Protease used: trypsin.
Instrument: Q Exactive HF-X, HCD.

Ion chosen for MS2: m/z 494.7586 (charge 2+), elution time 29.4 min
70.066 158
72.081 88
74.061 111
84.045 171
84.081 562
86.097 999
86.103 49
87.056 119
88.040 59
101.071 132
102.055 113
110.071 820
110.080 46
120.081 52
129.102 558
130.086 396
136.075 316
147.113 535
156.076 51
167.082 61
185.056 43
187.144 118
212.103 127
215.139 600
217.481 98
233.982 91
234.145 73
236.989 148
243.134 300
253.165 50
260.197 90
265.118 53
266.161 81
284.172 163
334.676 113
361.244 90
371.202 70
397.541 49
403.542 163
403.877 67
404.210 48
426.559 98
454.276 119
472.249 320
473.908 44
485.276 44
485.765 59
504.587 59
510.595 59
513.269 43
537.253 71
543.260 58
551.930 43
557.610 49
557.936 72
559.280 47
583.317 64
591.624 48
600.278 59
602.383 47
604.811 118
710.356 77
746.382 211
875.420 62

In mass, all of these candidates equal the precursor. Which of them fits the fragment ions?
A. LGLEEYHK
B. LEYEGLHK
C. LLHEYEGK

LEYEGLHK, labeled B.

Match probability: 0.99
Interpreted peaks: 84.05 -> E-H2O immonium; 84.08 -> K-NH3 immonium; 86.10 -> L/I immonium; 102.06 -> E immonium; 110.07 -> H immonium; 129.10 -> y1-H2O+; 130.09 -> y1-NH3+; 136.08 -> Y immonium; 147.11 -> y1+; 215.14 -> a2+; 243.13 -> b2+; 266.16 -> y2-H2O+; 284.17 -> y2+; 454.28 -> y4+; 583.32 -> y5+; 746.38 -> y6+; 875.42 -> y7+